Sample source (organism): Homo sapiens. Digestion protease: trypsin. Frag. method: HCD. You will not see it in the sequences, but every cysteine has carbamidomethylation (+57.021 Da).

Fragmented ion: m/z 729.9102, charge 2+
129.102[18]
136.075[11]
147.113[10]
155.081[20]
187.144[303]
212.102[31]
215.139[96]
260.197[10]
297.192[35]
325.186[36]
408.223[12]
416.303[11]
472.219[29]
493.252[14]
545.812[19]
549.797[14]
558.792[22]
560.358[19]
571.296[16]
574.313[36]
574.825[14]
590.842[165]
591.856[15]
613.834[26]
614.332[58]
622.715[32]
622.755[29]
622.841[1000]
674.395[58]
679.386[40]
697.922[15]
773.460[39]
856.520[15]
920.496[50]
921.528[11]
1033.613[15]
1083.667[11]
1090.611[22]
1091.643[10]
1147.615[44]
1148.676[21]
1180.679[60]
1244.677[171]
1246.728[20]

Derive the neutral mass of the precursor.
The m/z less the proton mass (1.00728), all multiplied by 2, is 1457.806 Da.

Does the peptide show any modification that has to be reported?
Yes. Mods: oxidation on M7.

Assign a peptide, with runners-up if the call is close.
#1 TLPGGIM(+15.99)VNGSRLK [99%]

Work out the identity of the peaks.
mz,ion
147.11,y1
260.20,y2
416.30,y3
560.36,y5
674.40,y6
773.46,y7
920.50,y8
1090.61,y10
545.81,y10++
1147.62,y11
574.31,y11++
1244.68,y12
622.84,y12++
679.39,y13++
215.14,b2
129.10,y1-H2O
1180.68,y12-CH4SO
590.84,y12-CH4SO++
613.83,y12-H2O++
614.33,y12-NH3++
408.22,b5-H2O
187.14,a2
155.08,internal PG
212.10,internal PGG
325.19,internal LPGG
472.22,internal PGGIM(+15.99)